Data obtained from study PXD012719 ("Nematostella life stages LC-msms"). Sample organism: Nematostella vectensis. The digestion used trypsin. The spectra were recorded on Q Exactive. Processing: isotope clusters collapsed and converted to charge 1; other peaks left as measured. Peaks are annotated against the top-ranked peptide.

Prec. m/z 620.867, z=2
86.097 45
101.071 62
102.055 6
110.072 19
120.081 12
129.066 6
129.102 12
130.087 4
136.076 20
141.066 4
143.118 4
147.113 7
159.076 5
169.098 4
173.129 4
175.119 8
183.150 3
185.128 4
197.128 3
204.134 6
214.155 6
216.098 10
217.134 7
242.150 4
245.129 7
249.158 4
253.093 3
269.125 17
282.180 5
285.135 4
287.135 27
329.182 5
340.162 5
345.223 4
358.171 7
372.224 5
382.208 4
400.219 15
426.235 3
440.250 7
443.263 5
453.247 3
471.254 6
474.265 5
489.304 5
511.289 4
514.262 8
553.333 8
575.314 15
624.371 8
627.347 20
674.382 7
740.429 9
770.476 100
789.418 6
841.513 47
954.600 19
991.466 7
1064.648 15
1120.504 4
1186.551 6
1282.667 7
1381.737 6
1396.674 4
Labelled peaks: {"imm. L/I": 86.097, "imm. Q": 101.071, "y1-H2O": 129.102, "y1-NH3": 130.087, "b2-H2O": 141.066, "y1": 147.113, "b2": 159.076, "int. AP": 169.098, "int. IA": 185.128, "int. QI-CO": 214.155, "int. SQ": 216.098, "int. QI": 242.150, "b3-H2O": 269.125, "int. IAP": 282.180, "b3": 287.135, "int. SQI": 329.182, "a4": 372.224, "b4-H2O": 382.208, "b4": 400.219, "int. PALSA": 440.250, "a5": 443.263, "b5-H2O": 453.247, "b5": 471.254, "y5": 489.304, "int. PALSAL": 553.333, "y8": 770.476, "y9": 841.513, "y10": 954.600, "y11-H2O": 1064.648}
Proposed peptide: ASQIAPALSALAK - 99%
Molecular formula: C55H97N15O17
Intensity explained: 65%
Cleavages seen: 6 of 12
Protein's organism: Nematostella vectensis
Measured neutral mass: 1239.719 Da